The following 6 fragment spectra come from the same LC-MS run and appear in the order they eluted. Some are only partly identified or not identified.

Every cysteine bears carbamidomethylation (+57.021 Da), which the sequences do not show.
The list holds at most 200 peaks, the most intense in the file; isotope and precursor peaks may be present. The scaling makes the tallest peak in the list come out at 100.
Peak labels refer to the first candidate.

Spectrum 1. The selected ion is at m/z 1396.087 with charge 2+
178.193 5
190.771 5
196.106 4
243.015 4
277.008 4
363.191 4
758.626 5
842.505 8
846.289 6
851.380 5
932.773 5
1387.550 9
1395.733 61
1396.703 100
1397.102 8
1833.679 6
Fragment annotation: 363.191: y3, 851.380: y7, 1387.550: precursor-NH3++
Suggested sequence: ETQTPLATHQSEEDEEDEEMVESK - toss-up
Precursor neutral mass: 2790.159 Da

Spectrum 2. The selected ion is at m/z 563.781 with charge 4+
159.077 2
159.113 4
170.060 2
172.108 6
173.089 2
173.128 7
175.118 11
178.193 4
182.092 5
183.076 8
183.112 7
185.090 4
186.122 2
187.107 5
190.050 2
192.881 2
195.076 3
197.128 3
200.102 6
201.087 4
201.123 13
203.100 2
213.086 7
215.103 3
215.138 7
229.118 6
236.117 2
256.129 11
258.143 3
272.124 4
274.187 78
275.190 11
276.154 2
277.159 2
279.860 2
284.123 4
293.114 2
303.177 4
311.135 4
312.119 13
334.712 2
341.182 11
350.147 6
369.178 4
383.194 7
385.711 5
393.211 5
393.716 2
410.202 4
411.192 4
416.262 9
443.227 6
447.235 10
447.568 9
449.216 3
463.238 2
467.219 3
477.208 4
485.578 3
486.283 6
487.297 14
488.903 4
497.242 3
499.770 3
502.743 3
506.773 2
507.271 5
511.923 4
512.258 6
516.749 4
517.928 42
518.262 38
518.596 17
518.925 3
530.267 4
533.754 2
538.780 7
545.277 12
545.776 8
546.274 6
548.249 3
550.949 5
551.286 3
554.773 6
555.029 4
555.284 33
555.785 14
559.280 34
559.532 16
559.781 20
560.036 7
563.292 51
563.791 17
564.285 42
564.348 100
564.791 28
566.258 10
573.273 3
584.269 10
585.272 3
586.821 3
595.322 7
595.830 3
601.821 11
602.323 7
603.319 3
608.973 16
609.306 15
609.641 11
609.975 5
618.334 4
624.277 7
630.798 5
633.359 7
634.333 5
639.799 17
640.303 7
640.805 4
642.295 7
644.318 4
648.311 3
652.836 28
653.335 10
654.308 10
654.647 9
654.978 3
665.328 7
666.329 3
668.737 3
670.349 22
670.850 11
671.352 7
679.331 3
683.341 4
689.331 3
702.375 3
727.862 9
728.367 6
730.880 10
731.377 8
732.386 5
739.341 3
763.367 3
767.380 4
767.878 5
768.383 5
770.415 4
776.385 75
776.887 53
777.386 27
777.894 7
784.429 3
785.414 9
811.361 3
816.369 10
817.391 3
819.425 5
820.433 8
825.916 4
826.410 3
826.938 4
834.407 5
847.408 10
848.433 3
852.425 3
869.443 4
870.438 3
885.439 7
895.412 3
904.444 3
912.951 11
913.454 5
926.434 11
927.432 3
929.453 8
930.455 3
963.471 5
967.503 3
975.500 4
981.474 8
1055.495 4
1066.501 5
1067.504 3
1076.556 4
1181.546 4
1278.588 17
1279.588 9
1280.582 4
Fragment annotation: 175.118: y1, 274.187: y2, 545.277: y9++, 601.821: y10++, 670.349: y11++, 447.235: y11+++, 727.862: y12++, 485.578: y12+++, 776.385: y13++, 517.928: y13+++, 825.916: y14++, 550.949: y14+++, 869.443: y15++, 912.951: y16++, 608.973: y16+++, 200.102: b2, 767.380: y13-H2O++, 767.878: y13-NH3++, 904.444: y16-NH3++, 182.092: b2-H2O, 183.076: b2-NH3, 311.135: b3-H2O, 312.119: b3-NH3, 410.202: b4-H2O, 411.192: b4-NH3, 497.242: b5-H2O, 584.269: b6-H2O, 683.341: b7-H2O, 895.412: b9-H2O, 172.108: a2, 559.280: precursor-H2O++++, 559.532: precursor-NH3++++, 159.113: int. VS-CO, 185.090: int. PD-CO, 187.107: int. VS, 197.128: int. VP, 201.087: int. AE, 201.123: int. EV-CO, 213.086: int. PD, 215.103: int. DV, 215.138: int. LT, 229.118: int. EV, 350.147: int. PDH, 449.216: int. VPDH, 275.190: y2 M+1, 447.568: y11+++ M+1, 518.262: y13+++ M+1, 518.596: y13+++ M+2, 545.776: y9++ M+1, 546.274: y9++ M+2, 551.286: y14+++ M+1, 559.781: precursor-NH3++++ M+1, 560.036: precursor-NH3++++ M+2, 585.272: b6-H2O M+1, 602.323: y10++ M+1, 609.306: y16+++ M+1, 609.641: y16+++ M+2, 609.975: y16+++ M+3, 670.850: y11++ M+1, 671.352: y11++ M+2, 728.367: y12++ M+1, 768.383: y13-NH3++ M+1, 776.887: y13++ M+1, 777.386: y13++ M+2, 777.894: y13++ M+3, 826.410: y14++ M+1, 913.454: y16++ M+1
Suggested sequence: QAEVSSVPDHLTSCVRPDVR - near certain
Backbone bonds with an ion: 11 of 19 | Taxon: Homo sapiens | Precursor neutral mass: 2251.095 Da
Likely co-fragmented peptide: ELDHFPLEK, charge 2, m/z 564.29; its peaks: 276.154: y2, 633.359: y5, 739.341: b6, 770.415: y6, 852.425: b7

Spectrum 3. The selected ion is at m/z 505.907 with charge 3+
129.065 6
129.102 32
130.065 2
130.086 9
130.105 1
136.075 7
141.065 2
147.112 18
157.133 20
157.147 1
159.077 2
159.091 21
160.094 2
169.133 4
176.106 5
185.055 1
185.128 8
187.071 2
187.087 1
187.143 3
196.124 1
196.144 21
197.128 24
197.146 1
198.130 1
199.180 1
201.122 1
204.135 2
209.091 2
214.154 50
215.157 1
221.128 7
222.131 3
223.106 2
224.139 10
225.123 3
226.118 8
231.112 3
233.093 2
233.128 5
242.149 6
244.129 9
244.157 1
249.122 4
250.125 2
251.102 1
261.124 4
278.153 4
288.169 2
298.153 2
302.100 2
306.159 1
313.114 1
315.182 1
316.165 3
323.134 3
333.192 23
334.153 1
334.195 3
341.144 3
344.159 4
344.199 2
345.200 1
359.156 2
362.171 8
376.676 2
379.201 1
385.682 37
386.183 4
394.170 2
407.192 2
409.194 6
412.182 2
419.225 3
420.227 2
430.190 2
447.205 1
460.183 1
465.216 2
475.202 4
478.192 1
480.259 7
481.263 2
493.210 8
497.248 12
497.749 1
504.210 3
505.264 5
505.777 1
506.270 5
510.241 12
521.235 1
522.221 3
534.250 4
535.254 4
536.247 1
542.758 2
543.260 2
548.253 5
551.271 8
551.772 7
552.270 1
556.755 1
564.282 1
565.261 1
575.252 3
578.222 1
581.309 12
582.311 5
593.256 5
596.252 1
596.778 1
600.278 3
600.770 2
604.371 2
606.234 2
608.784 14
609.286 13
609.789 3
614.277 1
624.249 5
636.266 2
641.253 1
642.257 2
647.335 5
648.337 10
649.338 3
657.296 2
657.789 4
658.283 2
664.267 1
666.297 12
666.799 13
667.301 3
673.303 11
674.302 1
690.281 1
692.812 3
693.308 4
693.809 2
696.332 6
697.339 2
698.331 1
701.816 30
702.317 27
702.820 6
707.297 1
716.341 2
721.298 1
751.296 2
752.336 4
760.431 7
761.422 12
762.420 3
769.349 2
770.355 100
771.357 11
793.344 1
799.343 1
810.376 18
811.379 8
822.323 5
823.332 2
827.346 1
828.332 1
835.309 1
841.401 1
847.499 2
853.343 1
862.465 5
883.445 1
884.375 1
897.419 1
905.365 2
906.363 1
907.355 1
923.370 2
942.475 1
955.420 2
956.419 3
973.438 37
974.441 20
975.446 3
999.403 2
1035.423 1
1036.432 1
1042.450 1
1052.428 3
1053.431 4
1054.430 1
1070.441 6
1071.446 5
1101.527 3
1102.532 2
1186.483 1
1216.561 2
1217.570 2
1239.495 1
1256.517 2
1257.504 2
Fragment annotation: 147.112: y1, 333.192: y2, 480.259: y3, 581.309: y4, 696.332: y5, 810.376: y6, 973.438: y7, 1101.527: y8, 551.271: y8++, 1216.561: y9, 608.784: y9++, 666.297: y10++, 701.816: y11++, 185.128: b2, 129.102: y1-H2O, 130.086: y1-NH3, 315.182: y2-H2O, 316.165: y2-NH3, 564.282: y4-NH3, 793.344: y6-NH3, 955.420: y7-H2O, 956.419: y7-NH3, 542.758: y8-NH3++, 657.296: y10-H2O++, 657.789: y10-NH3++, 692.812: y11-H2O++, 693.308: y11-NH3++, 157.133: a2, 302.100: int. ADD, 359.156: int. DDK, 407.192: int. DKY, 430.190: int. ADDK, 478.192: int. NDTF, 521.235: int. DKYN, 522.221: int. DDKY, 136.075: immonium Y, 159.091: immonium W, 130.105: y1-H2O M+1, 160.094: immonium W M+1, 334.195: y2 M+1, 481.263: y3 M+1, 543.260: y8-NH3++ M+1, 551.772: y8++ M+1, 552.270: y8++ M+2, 582.311: y4 M+1, 609.286: y9++ M+1, 609.789: y9++ M+2, 666.799: y10++ M+1, 667.301: y10++ M+2, 693.809: y11-NH3++ M+1, 697.339: y5 M+1, 702.317: y11++ M+1, 702.820: y11++ M+2, 811.379: y6 M+1, 974.441: y7 M+1, 975.446: y7 M+2, 1102.532: y8 M+1, 1217.570: y9 M+1
Suggested sequence: IADDKYNDTFWK - near certain
Backbone bonds with an ion: 11 of 11 | Taxon: Homo sapiens | Precursor neutral mass: 1514.699 Da
Likely co-fragmented peptide: QIPYTMMK, charge 2, m/z 506.25; its peaks: 242.149: b2, 278.153: y2, 409.194: y3, 510.241: y4, 673.303: y5, 770.355: y6, 883.445: y7

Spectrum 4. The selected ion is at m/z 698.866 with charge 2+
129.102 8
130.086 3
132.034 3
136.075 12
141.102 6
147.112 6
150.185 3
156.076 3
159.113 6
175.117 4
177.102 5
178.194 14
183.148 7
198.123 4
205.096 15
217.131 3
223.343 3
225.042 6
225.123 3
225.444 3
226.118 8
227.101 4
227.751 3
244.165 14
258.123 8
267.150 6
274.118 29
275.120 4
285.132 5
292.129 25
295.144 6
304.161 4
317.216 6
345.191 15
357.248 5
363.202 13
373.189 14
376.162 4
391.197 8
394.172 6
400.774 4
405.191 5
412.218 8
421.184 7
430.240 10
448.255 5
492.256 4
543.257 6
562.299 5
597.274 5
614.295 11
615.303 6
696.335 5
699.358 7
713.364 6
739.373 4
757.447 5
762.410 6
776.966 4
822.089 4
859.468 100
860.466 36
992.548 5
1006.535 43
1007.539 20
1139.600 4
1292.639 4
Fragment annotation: 147.112: y1, 317.216: y3, 448.255: y4, 562.299: y5, 762.410: y7, 859.468: y8, 430.240: y8++, 1006.535: y9, 205.096: b2, 292.129: b3, 391.197: b4, 129.102: y1-H2O, 130.086: y1-NH3, 274.118: b3-H2O, 373.189: b4-H2O, 177.102: a2, 363.202: a4, 412.218: int. PSLN, 543.257: int. PSLNM, 614.295: int. PSLNMA, 275.120: b3-H2O M+1, 615.303: int. PSLNMA M+1, 860.466: y8 M+1, 1007.539: y9 M+1
Suggested sequence: FGSVFPSLNMAVK - near certain
Backbone bonds with an ion: 9 of 12 | Taxon: Homo sapiens | Precursor neutral mass: 1395.717 Da

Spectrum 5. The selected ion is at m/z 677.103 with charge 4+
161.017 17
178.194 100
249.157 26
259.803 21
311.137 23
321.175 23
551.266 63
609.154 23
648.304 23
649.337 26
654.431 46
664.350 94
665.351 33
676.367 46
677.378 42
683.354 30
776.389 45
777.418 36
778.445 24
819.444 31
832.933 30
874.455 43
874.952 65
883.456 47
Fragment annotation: 321.175: y3, 551.266: y5, 664.350: y6, 683.354: b13++, 776.389: b15++, 832.933: b16++, 883.456: b17++, 874.455: b17-H2O++, 665.351: y6 M+1, 874.952: b17-H2O++ M+1
Suggested sequence: KLNVSSDTVQHGVEGLTYLLTESSK - very likely
Backbone bonds with an ion: 7 of 24 | Taxon: Homo sapiens | Precursor neutral mass: 2704.383 Da

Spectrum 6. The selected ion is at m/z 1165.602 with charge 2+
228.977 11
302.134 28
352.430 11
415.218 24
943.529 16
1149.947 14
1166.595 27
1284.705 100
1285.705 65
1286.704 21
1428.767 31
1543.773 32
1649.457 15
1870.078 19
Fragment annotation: 943.529: y8, 1284.705: y11, 1428.767: y13, 1543.773: y14, 302.134: b3, 415.218: b4, 1285.705: y11 M+1, 1286.704: y11 M+2
Suggested sequence: SVDLVSSVDGSPPFPVSLSWVR - very likely
Backbone bonds with an ion: 6 of 21 | Taxon: Homo sapiens | Precursor neutral mass: 2329.189 Da

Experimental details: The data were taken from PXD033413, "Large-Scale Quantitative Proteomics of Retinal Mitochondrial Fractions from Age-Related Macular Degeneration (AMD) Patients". Origin (species): Homo sapiens. Conditions of this sample: material: retinal pigment epithelium, organelle-enriched fraction; clinical group: no AMD (Minnesota Grading System stage 1). Digestion of the proteins employed trypsin. What were the spectra measured on? Orbitrap Fusion Lumos.